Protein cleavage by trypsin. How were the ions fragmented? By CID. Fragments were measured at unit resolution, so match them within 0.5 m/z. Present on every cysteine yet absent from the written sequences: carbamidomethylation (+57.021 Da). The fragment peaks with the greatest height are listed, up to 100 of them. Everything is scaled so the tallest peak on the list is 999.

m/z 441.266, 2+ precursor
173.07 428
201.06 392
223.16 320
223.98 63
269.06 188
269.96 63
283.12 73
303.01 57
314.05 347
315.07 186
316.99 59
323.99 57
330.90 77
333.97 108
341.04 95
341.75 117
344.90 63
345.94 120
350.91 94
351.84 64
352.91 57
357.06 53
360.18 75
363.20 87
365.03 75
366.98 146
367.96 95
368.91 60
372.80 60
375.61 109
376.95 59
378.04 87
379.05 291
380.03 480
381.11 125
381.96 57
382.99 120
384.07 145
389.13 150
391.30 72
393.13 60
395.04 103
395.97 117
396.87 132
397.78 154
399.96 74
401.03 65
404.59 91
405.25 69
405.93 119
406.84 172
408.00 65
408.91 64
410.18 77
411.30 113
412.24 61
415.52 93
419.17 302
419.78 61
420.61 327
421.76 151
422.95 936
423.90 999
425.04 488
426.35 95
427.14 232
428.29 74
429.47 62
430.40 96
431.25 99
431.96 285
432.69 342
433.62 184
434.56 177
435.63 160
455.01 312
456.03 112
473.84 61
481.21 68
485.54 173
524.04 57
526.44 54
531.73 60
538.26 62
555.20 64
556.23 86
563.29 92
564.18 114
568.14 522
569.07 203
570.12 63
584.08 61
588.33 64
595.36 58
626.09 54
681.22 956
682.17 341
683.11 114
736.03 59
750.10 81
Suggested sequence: SLILWHL
Confidence in the match: very low
Runners-up: SLLIWHI, very low; SILLWHI, very low; SLLLWHI, very low
Observed mass: 880.517 Da
Assignments, taking the likeliest candidate: a2 at 173.07; b2 at 201.06; y2 at 269.06; b3 at 314.05; y5++ at 341.04; y6++ at 397.78; b4 at 427.14; b4 13C at 428.29; y3 at 455.01; y3 13C at 456.03; y4 at 568.14; y4 13C at 569.07; y5 at 681.22; y5 13C at 682.17